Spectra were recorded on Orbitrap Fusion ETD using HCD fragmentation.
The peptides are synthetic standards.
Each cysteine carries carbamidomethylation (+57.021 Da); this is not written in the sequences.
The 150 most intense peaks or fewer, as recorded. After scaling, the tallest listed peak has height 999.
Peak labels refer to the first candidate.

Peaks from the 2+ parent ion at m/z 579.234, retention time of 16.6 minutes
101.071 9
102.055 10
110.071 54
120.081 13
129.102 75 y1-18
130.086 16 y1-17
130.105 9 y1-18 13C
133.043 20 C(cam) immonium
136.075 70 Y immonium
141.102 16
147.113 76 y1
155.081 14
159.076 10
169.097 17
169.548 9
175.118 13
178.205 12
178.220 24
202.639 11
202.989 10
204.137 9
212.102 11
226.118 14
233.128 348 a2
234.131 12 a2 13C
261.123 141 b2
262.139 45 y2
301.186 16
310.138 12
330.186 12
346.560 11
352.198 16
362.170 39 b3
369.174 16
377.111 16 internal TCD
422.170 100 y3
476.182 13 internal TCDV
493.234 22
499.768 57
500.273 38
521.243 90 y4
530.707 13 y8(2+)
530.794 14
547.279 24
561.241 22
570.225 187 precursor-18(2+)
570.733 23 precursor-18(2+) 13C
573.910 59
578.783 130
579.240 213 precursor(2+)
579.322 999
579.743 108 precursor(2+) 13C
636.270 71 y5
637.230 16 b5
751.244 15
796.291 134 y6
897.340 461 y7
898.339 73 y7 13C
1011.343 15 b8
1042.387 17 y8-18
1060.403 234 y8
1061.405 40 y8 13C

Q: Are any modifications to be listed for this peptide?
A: No, nothing to report.

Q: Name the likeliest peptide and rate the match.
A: PYTCDVCDK - secure, 99%

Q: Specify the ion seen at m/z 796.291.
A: m/z: 796.291 | Ion: y6 | Description: the last 6 residues (CDVCDK), charge 1+